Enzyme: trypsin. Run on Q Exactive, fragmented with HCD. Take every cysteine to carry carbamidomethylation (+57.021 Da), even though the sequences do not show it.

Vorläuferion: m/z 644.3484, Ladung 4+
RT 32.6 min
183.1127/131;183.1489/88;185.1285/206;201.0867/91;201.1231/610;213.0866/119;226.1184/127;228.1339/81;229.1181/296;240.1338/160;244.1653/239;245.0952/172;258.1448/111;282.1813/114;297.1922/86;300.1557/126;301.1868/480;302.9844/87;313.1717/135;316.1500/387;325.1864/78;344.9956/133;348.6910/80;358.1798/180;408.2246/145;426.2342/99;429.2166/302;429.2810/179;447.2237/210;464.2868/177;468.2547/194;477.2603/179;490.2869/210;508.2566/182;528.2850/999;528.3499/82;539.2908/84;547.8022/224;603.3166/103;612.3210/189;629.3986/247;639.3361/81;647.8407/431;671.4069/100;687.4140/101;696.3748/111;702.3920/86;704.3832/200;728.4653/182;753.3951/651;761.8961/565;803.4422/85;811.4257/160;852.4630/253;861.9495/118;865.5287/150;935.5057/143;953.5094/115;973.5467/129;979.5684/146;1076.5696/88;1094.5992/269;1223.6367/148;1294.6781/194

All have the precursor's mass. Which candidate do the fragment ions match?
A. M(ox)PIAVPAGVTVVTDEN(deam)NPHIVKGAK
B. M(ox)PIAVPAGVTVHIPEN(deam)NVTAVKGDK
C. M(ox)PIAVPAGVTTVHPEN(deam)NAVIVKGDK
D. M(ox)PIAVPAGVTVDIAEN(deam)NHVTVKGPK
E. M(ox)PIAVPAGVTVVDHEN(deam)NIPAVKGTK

Option D.

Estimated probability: 98%
Fragment matches: 528.2850 -> b(5) | 753.3951 -> b(8) | 201.1231 -> int VT | 761.8961 -> y(14)^2 | 301.1868 -> y(3) | 647.8407 -> y(12)^2 | 316.1500 -> int TVD | 429.2166 -> b(4) | 229.1181 -> int DI | 1094.5992 -> y(10) | 852.4630 -> b(9) | 629.3986 -> y(6) | 244.1653 -> y(2) | 547.8022 -> y(10)^2 | 490.2869 -> y(9)^2 | 185.1285 -> int IA | 704.3832 -> y(13)^2 | 1294.6781 -> y(12) | 612.3210 -> y(11)^2 | 728.4653 -> y(7) | 358.1798 -> b(3) | 429.2810 -> y(4) | 464.2868 -> b(5)-CH4SO | 245.0952 -> b(2) | 811.4257 -> y(15)^2 | 240.1338 -> int GVT-H2O | 865.5287 -> y(8) | 1223.6367 -> y(11) | 979.5684 -> y(9) | 935.5057 -> b(10)-H2O | 183.1127 -> int VT-H2O | 226.1184 -> int PAG | 300.1557 -> int DIA | 861.9495 -> y(16)^2 | 953.5094 -> b(10) | 282.1813 -> int PIA | 258.1448 -> int GVT | 696.3748 -> b(7) | 603.3166 -> y(11)-H2O^2 | 426.2342 -> int PAGVT | 201.0867 -> int AE | 539.2908 -> y(10)-NH3^2 | 528.3499 -> y(5) | 228.1339 -> int AGV | 325.1864 -> int VPAG